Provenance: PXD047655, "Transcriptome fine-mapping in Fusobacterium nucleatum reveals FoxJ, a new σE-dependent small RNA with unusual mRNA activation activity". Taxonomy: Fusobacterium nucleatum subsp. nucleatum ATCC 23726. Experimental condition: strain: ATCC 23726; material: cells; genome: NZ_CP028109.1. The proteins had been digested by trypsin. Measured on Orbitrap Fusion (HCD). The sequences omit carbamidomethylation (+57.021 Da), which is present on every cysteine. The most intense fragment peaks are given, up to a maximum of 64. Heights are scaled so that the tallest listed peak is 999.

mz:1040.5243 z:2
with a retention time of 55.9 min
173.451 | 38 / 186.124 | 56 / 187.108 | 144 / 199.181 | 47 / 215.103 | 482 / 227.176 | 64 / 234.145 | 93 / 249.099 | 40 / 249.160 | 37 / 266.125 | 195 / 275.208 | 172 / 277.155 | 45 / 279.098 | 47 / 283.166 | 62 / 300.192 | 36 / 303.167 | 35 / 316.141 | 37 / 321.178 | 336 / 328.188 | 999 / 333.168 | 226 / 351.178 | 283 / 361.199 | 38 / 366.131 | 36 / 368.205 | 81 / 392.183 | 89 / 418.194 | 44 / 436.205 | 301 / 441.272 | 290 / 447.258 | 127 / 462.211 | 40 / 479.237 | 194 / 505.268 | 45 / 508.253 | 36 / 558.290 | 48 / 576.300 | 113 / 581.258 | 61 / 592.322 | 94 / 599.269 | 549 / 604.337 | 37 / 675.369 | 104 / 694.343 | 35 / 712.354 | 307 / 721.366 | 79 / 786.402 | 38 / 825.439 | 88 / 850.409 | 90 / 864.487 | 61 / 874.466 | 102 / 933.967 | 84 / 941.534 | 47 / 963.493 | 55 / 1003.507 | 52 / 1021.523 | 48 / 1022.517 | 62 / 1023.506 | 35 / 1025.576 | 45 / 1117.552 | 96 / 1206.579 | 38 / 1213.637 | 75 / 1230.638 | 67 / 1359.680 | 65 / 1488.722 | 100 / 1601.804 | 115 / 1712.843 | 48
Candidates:
* NVHQLEELNEAQVEGDKK [99%]
Monoisotopic mass: 2079.0233 Da | Cleavages seen: 13 of 17 | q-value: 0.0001 | Protein's organism: Fusobacterium nucleatum | Observed mass: 2079.034 Da | Order taken from the database: N1-V2, A11-Q12, G15-D16
Fragment assignments: {"186.124": "a2", "275.208": "y2", "333.168": "b3-H2O", "351.178": "b3", "447.258": "y4", "462.211": "b4-NH3", "479.237": "b4", "508.253": "int HQLE", "558.290": "y5-H2O", "576.300": "y5", "592.322": "b5", "675.369": "y6", "694.343": "b12-H2O++", "721.366": "b6", "786.402": "y7-NH3", "850.409": "b7", "874.466": "y8", "933.967": "y16++", "963.493": "b8", "1003.507": "y9", "1117.552": "y10", "1206.579": "b10", "1230.638": "y11", "1359.680": "y12", "1488.722": "y13", "1601.804": "y14", "1712.843": "y15-NH3"}